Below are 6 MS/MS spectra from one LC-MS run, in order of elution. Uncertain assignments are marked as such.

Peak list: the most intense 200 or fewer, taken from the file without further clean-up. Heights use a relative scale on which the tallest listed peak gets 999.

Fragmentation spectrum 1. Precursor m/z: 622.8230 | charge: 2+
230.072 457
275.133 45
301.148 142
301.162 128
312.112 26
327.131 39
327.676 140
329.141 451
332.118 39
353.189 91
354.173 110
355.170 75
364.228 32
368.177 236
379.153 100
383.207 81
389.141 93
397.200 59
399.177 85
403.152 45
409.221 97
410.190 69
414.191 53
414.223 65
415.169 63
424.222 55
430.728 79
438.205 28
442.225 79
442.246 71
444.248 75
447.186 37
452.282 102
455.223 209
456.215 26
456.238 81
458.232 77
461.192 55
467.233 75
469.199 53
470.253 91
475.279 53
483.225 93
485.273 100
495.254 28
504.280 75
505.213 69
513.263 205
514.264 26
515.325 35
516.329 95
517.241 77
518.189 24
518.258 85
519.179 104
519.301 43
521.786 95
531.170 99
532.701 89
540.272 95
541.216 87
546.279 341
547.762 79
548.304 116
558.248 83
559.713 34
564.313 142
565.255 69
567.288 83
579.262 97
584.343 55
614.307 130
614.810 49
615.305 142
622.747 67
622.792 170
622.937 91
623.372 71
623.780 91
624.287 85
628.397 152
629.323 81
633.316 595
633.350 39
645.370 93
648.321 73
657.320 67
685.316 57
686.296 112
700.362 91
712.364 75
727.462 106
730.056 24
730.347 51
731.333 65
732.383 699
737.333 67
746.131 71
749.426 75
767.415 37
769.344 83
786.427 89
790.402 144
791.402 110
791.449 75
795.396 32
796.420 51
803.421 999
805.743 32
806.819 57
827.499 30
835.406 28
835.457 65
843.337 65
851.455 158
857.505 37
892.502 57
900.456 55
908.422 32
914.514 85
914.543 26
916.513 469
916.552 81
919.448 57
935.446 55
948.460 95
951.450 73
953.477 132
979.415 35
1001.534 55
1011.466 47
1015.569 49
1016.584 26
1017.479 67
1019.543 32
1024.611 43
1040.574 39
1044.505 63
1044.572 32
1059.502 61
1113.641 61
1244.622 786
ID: DNVIAVSNDGLK (prob. 90%)
Peak identities: 803.421 -> y8+, 732.383 -> y7+, 633.316 -> y6+, 916.513 -> y9+, 230.072 -> b2+, 329.141 -> b3+, 546.279 -> y5+, 513.263 -> b5+, 301.148 -> a3+, 615.305 -> y6-H2O+, 614.307 -> precursor-NH3++, 442.225 -> b4+, 614.810 -> precursor-NH3++ 13C, 1015.569 -> y10+, 795.396 -> b8-H2O+, 495.254 -> b5-H2O+, 312.112 -> b3-NH3+, 514.264 -> b5+ 13C

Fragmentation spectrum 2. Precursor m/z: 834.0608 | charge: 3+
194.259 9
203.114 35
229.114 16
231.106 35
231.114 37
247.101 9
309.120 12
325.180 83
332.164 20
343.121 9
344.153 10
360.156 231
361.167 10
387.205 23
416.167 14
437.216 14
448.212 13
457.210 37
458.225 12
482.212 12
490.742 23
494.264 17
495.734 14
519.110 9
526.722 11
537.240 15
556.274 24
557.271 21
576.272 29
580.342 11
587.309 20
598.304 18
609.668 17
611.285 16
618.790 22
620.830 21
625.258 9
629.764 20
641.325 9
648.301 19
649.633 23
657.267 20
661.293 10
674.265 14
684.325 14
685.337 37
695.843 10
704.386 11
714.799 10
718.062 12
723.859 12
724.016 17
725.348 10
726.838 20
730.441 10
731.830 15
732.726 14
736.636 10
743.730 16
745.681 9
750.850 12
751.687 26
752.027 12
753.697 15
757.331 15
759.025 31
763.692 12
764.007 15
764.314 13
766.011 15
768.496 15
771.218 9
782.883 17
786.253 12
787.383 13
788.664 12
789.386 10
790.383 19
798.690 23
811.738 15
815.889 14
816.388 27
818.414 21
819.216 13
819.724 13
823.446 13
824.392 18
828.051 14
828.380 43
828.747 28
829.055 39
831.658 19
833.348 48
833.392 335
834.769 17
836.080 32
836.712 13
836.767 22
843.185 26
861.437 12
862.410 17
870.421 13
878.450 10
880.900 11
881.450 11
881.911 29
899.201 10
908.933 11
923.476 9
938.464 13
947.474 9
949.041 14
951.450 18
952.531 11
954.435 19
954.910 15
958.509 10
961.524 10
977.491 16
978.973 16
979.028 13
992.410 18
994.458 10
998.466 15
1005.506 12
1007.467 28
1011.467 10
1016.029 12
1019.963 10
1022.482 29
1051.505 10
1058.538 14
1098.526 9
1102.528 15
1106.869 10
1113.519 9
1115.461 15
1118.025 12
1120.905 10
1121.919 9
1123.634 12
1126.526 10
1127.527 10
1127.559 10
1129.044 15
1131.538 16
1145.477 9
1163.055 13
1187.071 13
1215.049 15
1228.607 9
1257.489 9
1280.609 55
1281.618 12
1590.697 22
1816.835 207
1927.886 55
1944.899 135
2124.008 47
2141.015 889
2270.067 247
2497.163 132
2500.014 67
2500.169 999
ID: MVEPVQGEGGVHPATMEFMQGLR (prob. 90%)
Peak identities: 2500.169 -> precursor+, 2141.015 -> y20+, 2270.067 -> y21+, 360.156 -> b3+, 1816.835 -> y17+, 1944.899 -> y18+, 1280.609 -> y11+, 1927.886 -> y18-NH3+, 2124.008 -> y20-NH3+, 828.380 -> precursor-NH3+++, 231.114 -> b2+, 457.210 -> b4+, 1022.482 -> y19++, 816.388 -> y15++ 13C, 556.274 -> b5+, 332.164 -> a3+, 790.383 -> y22+++, 862.410 -> y7-H2O+, 815.889 -> y15++, 684.325 -> b6+, 828.051 -> precursor-H2O+++, 787.383 -> y14++, 1281.618 -> y11+ 13C, 908.933 -> y17++, 994.458 -> y8-NH3+, 1126.526 -> y21-H2O++, 1011.467 -> y8+

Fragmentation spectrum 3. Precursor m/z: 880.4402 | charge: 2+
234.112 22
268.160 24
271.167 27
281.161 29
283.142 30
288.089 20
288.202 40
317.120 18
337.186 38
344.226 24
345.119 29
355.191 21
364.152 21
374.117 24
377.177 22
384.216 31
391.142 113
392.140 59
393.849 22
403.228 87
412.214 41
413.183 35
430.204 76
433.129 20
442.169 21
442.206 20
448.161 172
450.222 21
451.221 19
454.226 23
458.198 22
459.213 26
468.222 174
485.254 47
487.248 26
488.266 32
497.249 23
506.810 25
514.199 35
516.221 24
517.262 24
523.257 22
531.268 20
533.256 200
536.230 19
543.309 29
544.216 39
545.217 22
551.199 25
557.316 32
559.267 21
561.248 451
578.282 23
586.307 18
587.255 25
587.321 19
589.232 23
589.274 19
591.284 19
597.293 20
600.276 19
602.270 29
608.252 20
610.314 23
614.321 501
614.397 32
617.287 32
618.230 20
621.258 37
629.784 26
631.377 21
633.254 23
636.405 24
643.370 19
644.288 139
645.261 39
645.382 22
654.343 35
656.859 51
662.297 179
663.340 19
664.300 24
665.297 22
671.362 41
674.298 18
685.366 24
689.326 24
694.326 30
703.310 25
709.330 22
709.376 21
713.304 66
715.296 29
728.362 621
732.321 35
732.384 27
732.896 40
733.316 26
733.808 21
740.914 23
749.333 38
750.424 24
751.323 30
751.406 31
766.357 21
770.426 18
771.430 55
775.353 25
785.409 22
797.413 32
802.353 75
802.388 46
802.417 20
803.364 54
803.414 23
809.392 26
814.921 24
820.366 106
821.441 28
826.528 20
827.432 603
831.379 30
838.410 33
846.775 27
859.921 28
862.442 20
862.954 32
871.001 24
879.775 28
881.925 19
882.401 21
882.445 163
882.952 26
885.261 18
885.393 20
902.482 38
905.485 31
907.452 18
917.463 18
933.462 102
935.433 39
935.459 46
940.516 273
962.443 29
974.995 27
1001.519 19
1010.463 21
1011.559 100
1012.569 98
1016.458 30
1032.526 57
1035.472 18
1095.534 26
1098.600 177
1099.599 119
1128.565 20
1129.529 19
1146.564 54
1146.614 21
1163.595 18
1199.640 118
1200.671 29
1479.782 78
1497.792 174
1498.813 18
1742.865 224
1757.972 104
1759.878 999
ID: MMQGLTSAIVNPNDLR (prob. 99%)
Peak identities: 1759.878 -> precursor+, 728.362 -> y6+, 827.432 -> y7+, 614.321 -> y5+, 561.248 -> b5+, 940.516 -> y8+, 533.256 -> a5+, 662.297 -> b6+, 1098.600 -> y10+, 1497.792 -> y14+, 448.161 -> b4+, 644.288 -> b6-H2O+, 1099.599 -> y10+ 13C, 1199.640 -> y11+, 391.142 -> b3+, 820.366 -> b8+, 933.462 -> b9+, 1011.559 -> y9+, 1012.569 -> y9+ 13C, 403.228 -> y3+, 1479.782 -> y14-H2O+, 802.353 -> b8-H2O+, 1032.526 -> b10+, 1146.564 -> b11+, 656.859 -> y12++, 288.202 -> y2+, 645.261 -> b6-NH3+, 544.216 -> b5-NH3+, 749.333 -> b7+, 374.117 -> b3-NH3+, 517.262 -> y4+, 685.366 -> y13++, 814.921 -> y15++, 545.217 -> b5-NH3+ 13C, 1128.565 -> b11-H2O+, 597.293 -> y5-NH3+, 1129.529 -> b11-NH3+

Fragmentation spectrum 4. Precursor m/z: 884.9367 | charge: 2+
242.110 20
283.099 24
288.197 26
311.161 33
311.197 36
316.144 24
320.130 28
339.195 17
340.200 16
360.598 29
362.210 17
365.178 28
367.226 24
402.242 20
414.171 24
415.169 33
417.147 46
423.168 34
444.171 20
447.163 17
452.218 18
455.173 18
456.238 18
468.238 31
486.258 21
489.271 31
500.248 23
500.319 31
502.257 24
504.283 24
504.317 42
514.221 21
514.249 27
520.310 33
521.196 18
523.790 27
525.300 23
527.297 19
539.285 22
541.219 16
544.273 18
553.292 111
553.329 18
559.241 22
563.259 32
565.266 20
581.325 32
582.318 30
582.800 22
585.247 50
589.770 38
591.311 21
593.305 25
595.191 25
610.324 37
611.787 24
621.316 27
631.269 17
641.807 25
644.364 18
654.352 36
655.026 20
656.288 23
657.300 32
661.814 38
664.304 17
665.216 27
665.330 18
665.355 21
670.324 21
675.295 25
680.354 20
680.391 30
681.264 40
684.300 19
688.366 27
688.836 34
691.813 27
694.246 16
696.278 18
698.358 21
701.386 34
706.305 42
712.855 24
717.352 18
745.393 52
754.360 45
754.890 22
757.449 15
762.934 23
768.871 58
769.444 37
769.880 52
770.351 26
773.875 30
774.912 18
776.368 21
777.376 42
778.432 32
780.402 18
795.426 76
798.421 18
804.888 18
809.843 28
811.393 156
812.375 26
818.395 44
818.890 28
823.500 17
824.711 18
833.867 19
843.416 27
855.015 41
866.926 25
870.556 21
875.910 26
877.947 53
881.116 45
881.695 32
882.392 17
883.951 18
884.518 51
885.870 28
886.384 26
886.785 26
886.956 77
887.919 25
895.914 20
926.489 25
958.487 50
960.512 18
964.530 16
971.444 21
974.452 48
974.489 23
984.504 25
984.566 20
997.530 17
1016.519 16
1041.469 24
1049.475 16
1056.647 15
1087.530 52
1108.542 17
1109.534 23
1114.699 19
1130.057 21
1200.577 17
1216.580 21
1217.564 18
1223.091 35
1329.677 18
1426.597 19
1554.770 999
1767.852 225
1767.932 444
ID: DVPQLEIYGYSTDLR (prob. 99%)
Peak identities: 1554.770 -> y13+, 811.393 -> y7+, 553.292 -> b5+, 795.426 -> b7+, 768.871 -> y13-H2O++, 1087.530 -> y9+, 958.487 -> b8+, 974.452 -> y8+, 754.360 -> y6+, 581.325 -> internal PQLEI, 288.197 -> y2+, 504.283 -> y4+, 525.300 -> a5+, 486.258 -> y4-H2O+, 591.311 -> y5+, 1216.580 -> y10+, 544.273 -> y9++, 1329.677 -> y11+, 665.330 -> y11++

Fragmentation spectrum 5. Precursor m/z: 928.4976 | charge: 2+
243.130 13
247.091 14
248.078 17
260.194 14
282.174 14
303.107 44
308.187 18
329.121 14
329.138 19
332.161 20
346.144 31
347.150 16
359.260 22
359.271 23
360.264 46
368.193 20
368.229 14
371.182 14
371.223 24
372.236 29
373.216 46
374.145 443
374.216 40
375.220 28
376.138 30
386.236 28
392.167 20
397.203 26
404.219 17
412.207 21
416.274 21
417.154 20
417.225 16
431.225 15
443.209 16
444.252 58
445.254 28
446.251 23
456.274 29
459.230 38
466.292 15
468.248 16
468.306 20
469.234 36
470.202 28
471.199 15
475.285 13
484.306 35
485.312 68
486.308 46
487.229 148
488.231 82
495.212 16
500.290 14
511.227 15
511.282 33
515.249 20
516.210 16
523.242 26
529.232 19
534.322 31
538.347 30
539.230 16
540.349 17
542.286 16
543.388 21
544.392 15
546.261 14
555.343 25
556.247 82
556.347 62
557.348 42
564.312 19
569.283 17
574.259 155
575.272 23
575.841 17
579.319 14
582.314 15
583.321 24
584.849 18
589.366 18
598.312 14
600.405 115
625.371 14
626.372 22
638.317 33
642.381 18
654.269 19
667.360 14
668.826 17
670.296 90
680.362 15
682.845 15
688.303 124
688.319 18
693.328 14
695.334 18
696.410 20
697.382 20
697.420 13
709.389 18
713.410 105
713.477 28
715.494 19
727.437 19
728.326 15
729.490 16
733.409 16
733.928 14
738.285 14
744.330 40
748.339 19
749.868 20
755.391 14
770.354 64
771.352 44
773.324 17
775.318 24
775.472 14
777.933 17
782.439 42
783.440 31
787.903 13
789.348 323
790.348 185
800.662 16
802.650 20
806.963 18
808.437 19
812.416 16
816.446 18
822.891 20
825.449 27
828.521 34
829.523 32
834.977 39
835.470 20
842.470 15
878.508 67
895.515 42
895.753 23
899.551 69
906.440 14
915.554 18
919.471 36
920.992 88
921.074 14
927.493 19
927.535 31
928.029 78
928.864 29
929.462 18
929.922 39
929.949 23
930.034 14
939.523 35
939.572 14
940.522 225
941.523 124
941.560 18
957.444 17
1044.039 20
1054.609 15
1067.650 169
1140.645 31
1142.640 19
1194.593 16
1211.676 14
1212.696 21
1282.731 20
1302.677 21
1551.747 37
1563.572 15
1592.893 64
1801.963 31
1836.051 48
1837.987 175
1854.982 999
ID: [+57.0215]-MGGALSNTPAADLGAIVIK (prob. 75%)
Peak identities: 374.145 -> b4+, 789.348 -> b8+, 790.348 -> b8+ 13C, 1067.650 -> y11+, 574.259 -> b6+, 487.229 -> b5+, 688.303 -> b7+, 600.405 -> y6+, 670.296 -> b7-H2O+, 556.247 -> b6-H2O+, 488.231 -> b5+ 13C, 899.551 -> y9+, 1592.893 -> y17-H2O+, 303.107 -> b3+, 919.471 -> precursor-H2O++, 828.521 -> y8+, 829.523 -> y8+ 13C, 534.322 -> y11++, 713.477 -> y7+, 825.449 -> y18-H2O++, 359.260 -> y3+, 543.388 -> y5+, 1282.731 -> y13+, 584.849 -> y12++, 575.841 -> y12-H2O++, 957.444 -> b10+, 733.409 -> y15-NH3++, 544.392 -> y5+ 13C, 260.194 -> y2+

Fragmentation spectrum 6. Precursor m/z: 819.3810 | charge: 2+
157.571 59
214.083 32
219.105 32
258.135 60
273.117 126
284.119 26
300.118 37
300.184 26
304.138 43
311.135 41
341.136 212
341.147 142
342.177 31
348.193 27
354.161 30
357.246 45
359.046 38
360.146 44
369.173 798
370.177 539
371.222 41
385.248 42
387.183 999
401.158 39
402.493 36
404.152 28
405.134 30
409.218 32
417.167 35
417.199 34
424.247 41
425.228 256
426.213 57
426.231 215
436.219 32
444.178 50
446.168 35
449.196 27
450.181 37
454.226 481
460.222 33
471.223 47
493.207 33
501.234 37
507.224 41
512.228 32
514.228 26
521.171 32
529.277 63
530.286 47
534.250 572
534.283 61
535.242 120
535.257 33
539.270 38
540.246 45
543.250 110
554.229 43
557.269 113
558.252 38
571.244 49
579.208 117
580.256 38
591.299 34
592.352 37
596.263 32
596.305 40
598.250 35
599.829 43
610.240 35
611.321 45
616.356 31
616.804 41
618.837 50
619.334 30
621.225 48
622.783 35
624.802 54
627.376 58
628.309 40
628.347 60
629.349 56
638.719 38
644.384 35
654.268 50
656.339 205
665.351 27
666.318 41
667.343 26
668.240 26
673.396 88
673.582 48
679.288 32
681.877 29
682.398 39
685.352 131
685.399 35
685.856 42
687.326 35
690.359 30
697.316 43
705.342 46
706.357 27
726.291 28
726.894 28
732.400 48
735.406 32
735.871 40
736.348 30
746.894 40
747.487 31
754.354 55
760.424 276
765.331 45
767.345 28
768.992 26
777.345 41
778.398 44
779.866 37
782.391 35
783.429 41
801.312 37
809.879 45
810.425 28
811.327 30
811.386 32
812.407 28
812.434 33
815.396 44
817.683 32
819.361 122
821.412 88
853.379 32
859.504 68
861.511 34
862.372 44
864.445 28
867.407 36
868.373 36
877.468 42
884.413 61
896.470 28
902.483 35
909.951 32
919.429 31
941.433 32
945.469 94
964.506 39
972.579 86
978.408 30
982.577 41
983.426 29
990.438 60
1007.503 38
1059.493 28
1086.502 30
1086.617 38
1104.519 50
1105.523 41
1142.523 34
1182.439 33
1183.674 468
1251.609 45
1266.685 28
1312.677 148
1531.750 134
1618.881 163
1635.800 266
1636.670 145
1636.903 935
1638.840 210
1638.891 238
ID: IQEWVNNGYFPDGV (prob. 99%)
Peak identities: 387.183 -> y4+, 369.173 -> y4-H2O+, 534.250 -> y5+, 656.339 -> b5+, 557.269 -> b4+, 543.250 -> internal QEWV, 529.277 -> a4+, 884.413 -> b7+, 754.354 -> y7+, 1104.519 -> b9+, 540.246 -> b4-NH3+, 697.316 -> y6+, 1105.523 -> b9+ 13C, 539.270 -> b4-H2O+, 867.407 -> b7-NH3+, 868.373 -> y8+, 535.257 -> y5+ 13C, 941.433 -> b8+, 354.161 -> b3-NH3+, 1086.502 -> b9-H2O+

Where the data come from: Digestion protease: trypsin.